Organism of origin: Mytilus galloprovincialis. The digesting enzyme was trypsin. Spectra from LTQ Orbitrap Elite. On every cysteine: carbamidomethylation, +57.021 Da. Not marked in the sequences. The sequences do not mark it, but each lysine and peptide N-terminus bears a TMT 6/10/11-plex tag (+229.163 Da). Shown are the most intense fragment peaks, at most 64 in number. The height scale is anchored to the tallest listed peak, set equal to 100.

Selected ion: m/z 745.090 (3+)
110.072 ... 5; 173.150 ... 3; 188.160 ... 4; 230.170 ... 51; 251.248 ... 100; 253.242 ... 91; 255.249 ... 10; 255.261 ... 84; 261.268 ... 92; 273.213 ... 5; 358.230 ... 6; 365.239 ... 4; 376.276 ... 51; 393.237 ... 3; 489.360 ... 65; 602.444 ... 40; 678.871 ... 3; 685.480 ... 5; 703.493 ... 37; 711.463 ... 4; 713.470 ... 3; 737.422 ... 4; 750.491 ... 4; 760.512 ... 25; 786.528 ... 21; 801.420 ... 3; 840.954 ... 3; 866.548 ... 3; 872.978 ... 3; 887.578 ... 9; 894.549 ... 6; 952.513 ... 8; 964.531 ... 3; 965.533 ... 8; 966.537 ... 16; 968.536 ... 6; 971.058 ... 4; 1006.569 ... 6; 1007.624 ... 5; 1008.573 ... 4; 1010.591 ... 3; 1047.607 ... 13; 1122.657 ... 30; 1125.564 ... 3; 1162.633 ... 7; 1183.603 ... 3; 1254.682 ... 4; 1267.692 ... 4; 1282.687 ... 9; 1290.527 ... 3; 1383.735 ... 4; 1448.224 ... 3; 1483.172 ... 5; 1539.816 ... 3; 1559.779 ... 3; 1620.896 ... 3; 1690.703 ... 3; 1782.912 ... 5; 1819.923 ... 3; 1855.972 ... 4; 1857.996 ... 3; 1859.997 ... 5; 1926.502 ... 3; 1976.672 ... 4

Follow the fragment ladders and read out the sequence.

Precursor (3+) at m/z 745.090: neutral mass 2232.248 Da.

The y series is read from the C-terminus and starts from water plus a proton (19.018):
y1 376.276: +357.258 = K(+229.16)
y2 489.360: +113.084 = L/I
y3 602.444: +113.084 = L/I
y4 703.493: +101.049 = T
Spacing between the final y ion and MH+: 1529.76 = unidentified residues

b ladder from the N-terminus, baseline proton = 1.007:
b1 393.237: +392.230 = Y with the terminal +229.16
b2 750.491: +357.254 = K(+229.16)
b4 894.549: +144.058 = a mass that would fit G + S
b5 1007.624: +113.075 = L/I
b6 1122.657: +115.033 = D
b7 1282.687: +160.030 = C(+57.02)
b8 1383.735: +101.048 = T
b 1857.996: +474.261 = unidentified residues
How far from the last b ion to MH+ minus water? 357.25 = K(+229.16)

b 1383.735 plus y 703.493 differs from the neutral mass plus two protons by 147.03 = M(+15.99)

Putting the steps together: YK(144.058 Da)LDCTM[Oxidation]TLLK. This is not a full sequence. L is written for L/I.

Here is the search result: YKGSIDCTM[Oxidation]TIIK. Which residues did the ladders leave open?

144.058 = GS (calculated 144.053)
The peptide's calculated mass is 2232.247 Da.

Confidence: confident, 99%
Assignments: intact tag = 230.170; a1 = 365.239; y1 = 376.276; b1 = 393.237; y2 = 489.360; y3 = 602.444; y4-H2O = 685.480; y4 = 703.493; b2 = 750.491; y5-CH4SO = 786.528; a4 = 866.548; y6-CH4SO = 887.578; b4 = 894.549; b5 = 1007.624; y7-CH4SO = 1047.607; b6 = 1122.657; y8-CH4SO = 1162.633; b7 = 1282.687; b8 = 1383.735; b12 = 1857.996